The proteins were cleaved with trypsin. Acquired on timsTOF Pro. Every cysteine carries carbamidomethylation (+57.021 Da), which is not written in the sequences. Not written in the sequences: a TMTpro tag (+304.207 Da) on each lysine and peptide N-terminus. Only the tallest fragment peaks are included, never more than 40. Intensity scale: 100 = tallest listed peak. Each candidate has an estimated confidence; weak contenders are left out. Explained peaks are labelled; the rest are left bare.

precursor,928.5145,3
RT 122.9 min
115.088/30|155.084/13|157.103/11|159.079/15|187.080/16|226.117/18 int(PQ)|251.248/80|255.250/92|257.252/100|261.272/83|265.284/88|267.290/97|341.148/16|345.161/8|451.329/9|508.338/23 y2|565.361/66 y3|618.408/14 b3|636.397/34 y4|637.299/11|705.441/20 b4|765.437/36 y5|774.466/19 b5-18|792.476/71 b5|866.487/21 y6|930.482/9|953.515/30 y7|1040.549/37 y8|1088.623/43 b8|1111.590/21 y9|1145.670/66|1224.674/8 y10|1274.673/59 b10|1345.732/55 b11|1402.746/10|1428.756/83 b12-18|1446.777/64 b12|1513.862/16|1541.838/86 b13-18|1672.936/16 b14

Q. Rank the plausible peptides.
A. VLTSSPQAGEATLLASSTEAGGK, confident

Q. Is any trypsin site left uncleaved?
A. It has none.

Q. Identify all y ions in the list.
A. y2, y3, y4, y5, y6, y7, y8, y9 and y10.

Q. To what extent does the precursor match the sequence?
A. m/z (calc) = 928.5143; error = +0.3 ppm.